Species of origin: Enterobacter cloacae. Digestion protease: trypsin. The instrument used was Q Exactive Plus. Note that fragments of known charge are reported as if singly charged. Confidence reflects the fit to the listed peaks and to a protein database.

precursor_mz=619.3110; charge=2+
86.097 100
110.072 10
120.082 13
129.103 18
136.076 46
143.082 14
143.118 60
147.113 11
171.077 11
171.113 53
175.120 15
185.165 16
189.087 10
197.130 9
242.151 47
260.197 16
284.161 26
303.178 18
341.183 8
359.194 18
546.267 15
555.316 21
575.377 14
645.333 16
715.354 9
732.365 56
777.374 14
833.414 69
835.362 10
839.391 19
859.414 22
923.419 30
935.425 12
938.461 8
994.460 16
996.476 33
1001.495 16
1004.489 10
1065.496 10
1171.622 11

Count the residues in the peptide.
The peptide has 12 residues.

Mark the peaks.
86.097 (immonium L/I); 136.076 (immonium Y); 143.118 (internal GL-CO); 171.077 (internal TS-H2O); 171.113 (internal GL); 175.120 (y1+); 189.087 (internal TS); 242.151 (b3+); 303.178 (y3+); 546.267 (y5+); 645.333 (y6+); 732.365 (y7+); 833.414 (y8+); 996.476 (y9+)

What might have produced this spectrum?
AGLYTSVQDAGR (99%)

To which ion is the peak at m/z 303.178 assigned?
You are looking at y3+ at m/z 303.178, which corresponds to the last 3 residues (AGR), charge 1+.

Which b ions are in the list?
b3.

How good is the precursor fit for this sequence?
The error is -2.0 ppm relative to the theoretical m/z of 619.3122.